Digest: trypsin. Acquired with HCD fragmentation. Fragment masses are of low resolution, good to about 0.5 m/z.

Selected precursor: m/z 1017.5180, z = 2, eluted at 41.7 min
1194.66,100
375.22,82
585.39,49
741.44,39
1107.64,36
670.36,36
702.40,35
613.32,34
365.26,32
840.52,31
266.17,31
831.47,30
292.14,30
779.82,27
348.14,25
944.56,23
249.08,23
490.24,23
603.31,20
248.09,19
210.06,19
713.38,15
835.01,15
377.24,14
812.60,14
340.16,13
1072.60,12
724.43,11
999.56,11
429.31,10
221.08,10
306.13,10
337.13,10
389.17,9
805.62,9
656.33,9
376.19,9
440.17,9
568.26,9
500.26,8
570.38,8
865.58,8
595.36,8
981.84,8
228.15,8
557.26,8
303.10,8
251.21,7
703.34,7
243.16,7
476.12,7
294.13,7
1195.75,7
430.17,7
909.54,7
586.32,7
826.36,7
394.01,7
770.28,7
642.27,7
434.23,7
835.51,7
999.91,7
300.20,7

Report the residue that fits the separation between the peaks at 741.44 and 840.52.
A gap of 99.08 fits valine (V), residue mass 99.07.

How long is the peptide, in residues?
18 residues.

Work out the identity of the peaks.
348.14: b3 | 375.22: y3 | 376.19: y3 M+1 | 490.24: y4 | 595.36: b5-18 | 603.31: y5 | 613.32: b5 | 642.27: a6 | 670.36: b6 | 702.40: y6 | 703.34: y6 M+1 | 713.38: a7 | 724.43: b7-17 | 741.44: b7 | 831.47: y7 | 835.01: y15-18^2 | 840.52: b8 | 909.54: b9-18 | 944.56: y8 | 1072.60: b10-18 | 1107.64: y9 | 1194.66: y10 | 1195.75: y10 M+1

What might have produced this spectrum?
ALYQHGAVSYIEVLDAER
ID confidence: confident

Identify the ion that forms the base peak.
Identity of m/z 1194.66: y10 - the last 10 residues (SYIEVLDAER), charge 1+.

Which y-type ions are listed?
y3, y4, y5, y6, y7, y8, y9 and y10.